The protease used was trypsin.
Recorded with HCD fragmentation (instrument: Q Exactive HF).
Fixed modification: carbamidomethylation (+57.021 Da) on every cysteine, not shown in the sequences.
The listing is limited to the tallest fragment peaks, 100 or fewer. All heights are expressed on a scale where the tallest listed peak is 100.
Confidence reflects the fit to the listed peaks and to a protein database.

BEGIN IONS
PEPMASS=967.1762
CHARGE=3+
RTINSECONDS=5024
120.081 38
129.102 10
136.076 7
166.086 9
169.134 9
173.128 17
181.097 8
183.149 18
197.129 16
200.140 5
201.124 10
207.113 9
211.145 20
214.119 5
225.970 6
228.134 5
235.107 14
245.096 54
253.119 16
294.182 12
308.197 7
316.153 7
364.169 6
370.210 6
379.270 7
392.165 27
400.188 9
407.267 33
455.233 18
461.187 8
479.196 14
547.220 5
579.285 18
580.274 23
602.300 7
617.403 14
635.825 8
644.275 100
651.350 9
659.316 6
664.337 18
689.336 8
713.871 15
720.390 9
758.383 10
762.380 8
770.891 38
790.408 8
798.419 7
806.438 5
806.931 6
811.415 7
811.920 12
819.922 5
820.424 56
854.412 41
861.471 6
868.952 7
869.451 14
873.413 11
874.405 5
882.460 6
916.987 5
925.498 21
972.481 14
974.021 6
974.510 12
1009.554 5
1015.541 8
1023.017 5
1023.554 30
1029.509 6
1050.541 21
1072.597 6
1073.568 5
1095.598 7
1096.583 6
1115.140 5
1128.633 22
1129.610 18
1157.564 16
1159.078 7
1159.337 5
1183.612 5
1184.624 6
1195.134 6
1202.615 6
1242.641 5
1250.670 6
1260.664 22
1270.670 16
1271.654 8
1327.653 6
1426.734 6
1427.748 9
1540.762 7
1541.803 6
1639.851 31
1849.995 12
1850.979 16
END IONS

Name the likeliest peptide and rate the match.
KYTHEVDVGQIGVNVPIPVPLPM(ox)FSF
ID confidence: 0.98

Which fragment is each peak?
166.09 = y1; 253.12 = y2; 400.19 = y3; 547.22 = y4; 644.28 = y5; 854.41 = y7; 1050.54 = y9; 1260.66 = y11; 659.32 = b5; 758.38 = b6; 873.41 = b7; 972.48 = b8; 1029.51 = b9; 1157.56 = b10; 579.29 = b10^2; 635.83 = b11^2; 1327.65 = b12; 664.34 = b12^2; 1426.73 = b13; 713.87 = b13^2; 770.89 = b14^2; 1639.85 = b15; 820.42 = b15^2; 868.95 = b16^2; 1850.00 = b17; 925.50 = b17^2; 974.02 = b18^2; 1023.55 = b19^2; 1128.63 = b21^2; 1250.67 = b23^2; 235.11 = y2-H2O; 580.27 = y5-CH4SO; 762.38 = b14-NH3^2; 811.42 = b15-H2O^2; 811.92 = b15-NH3^2; 916.99 = b17-NH3^2; 169.13 = VP-CO internal; 183.15 = PI-CO internal; 197.13 = VP internal; 211.15 = PI internal; 214.12 = VN internal; 245.10 = PM(ox) internal; 294.18 = PVP internal; 308.20 = PIP internal; 370.21 = GVNV internal; 392.17 = PM(ox)F internal; 407.27 = VPIP internal; 455.23 = PLPM(ox) internal; 479.20 = PM(ox)FS internal; 602.30 = PLPM(ox)F internal; 617.40 = PIPVPL internal; 651.35 = PVPLPM(ox) internal; 689.34 = PLPM(ox)FS internal; 120.08 = imm. F; 136.08 = imm. Y; 869.45 = b16^2 isotope; 1427.75 = b13 isotope

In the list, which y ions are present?
y1, y2, y3, y4, y5, y7, y9 and y11.

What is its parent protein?
Methylmalonate-semialdehyde/malonate-semialdehyde dehydrogenase [acylating], mitochondrial (LOC118290710, A0A8D3E6V5), residues 453 to 478; number of other genes with the same peptide: 2.